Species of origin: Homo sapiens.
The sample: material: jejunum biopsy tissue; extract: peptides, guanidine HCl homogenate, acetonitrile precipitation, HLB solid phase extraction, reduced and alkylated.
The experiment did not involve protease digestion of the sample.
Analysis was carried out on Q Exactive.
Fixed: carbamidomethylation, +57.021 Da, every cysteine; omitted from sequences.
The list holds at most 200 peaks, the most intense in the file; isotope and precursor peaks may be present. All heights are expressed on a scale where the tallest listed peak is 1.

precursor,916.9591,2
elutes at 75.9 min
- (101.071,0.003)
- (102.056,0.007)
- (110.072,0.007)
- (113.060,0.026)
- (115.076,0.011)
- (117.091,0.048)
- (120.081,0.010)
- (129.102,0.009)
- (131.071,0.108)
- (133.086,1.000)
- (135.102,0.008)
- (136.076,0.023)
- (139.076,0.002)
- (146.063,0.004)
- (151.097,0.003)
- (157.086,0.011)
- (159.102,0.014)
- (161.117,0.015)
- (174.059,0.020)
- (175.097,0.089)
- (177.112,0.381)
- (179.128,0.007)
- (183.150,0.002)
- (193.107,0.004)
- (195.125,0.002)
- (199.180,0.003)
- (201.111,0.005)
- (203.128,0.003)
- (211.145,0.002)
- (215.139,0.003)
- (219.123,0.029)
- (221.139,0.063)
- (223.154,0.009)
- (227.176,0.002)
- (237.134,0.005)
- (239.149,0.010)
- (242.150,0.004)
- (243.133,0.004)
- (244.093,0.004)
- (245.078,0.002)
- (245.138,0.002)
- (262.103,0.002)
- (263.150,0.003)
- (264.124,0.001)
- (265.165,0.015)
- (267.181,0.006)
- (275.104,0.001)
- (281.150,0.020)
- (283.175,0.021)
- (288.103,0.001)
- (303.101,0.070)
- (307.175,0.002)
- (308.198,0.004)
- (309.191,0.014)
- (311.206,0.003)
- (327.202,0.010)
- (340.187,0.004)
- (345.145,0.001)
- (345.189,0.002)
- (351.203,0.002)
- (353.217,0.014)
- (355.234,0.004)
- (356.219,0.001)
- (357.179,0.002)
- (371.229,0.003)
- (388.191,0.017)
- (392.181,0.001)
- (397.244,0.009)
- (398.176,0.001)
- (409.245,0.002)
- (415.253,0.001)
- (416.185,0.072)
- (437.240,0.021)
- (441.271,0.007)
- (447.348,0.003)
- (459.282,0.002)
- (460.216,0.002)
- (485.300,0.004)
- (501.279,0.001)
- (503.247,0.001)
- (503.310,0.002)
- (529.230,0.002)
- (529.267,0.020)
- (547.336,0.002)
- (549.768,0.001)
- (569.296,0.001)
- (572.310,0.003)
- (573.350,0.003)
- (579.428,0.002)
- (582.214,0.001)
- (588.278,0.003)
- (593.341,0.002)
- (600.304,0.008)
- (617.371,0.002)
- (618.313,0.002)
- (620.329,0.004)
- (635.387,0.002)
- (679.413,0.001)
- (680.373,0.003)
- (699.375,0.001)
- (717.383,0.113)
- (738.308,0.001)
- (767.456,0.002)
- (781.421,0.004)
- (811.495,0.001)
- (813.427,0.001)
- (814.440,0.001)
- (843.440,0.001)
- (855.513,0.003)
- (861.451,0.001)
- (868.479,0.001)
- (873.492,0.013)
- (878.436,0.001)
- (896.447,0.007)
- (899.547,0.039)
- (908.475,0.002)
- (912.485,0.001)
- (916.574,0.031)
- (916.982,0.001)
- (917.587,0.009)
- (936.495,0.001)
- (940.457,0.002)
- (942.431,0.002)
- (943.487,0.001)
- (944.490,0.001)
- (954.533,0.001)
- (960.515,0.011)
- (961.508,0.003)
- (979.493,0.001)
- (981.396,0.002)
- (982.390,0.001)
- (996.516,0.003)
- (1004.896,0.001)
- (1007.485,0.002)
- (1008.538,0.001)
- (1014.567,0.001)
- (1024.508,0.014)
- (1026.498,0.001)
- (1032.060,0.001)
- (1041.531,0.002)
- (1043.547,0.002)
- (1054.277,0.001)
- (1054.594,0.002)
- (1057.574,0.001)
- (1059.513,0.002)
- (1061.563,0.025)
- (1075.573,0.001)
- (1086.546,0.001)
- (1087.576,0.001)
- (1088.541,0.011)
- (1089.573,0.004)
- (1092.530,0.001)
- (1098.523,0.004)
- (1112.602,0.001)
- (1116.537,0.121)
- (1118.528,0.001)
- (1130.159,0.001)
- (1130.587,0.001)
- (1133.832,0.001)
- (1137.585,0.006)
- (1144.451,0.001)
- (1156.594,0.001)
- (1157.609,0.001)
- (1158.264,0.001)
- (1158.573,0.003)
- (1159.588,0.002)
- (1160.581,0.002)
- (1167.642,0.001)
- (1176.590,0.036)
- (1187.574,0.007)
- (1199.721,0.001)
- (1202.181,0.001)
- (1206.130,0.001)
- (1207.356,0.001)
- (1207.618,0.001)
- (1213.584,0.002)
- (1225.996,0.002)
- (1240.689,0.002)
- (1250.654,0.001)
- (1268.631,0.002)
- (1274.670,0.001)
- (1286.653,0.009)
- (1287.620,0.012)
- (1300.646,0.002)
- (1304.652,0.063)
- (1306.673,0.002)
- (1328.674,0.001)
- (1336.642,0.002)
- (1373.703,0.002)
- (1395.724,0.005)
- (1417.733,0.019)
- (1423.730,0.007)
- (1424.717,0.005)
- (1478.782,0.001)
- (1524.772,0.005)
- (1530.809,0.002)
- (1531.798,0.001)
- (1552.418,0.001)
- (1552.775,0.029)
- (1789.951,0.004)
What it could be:
1. [Acetyl]-MELIQDTSRPPLEYV [99%]
PTMs: acetylation on the N-terminus; Calculated mass: 1831.9026 Da; Precursor mass error: +0.6 ppm; Share of listed intensity explained: 26%; Precursor neutral mass: 1831.904 Da; Residues the ladder does not order: P11-L12, Y14-V15
Marked peaks: 1116.54 is b9; 717.38 is y6; 416.19 is b3; 303.10 is b2; 1304.65 is y11; 1176.59 is y10; 1552.78 is b13; 1061.56 is y9; 136.08 is immonium Y; 437.24 is int PPLE; 529.27 is b4; 174.06 is b1; 281.15 is y2; 1417.73 is y12; 388.19 is a3; 873.49 is y7; 1287.62 is y11-NH3; 960.52 is y8; 1088.54 is a9; 600.30 is int PPLEY; 1423.73 is b12; 102.06 is immonium E; 1395.72 is a12; 1524.77 is a13; 355.23 is int LIQ; 1098.52 is b9-H2O; 620.33 is y5; 146.06 is a1; 308.20 is int PPL; 340.19 is int PLE; 1158.57 is y10-H2O; 101.07 is immonium Q; 1530.81 is y13; 1043.55 is y9-H2O; 345.19 is int TSR; 357.18 is int IQD; 460.22 is int DTSR; 1213.58 is b10; 942.43 is b8-H2O; 549.77 is b9-H2O++; 943.49 is y8-NH3; 699.38 is y6-H2O; 944.49 is y8-NH3 M+1; 503.25 is int PLEY; 356.22 is int ELI; 398.18 is b3-H2O; 275.10 is a2; 392.18 is y3-H2O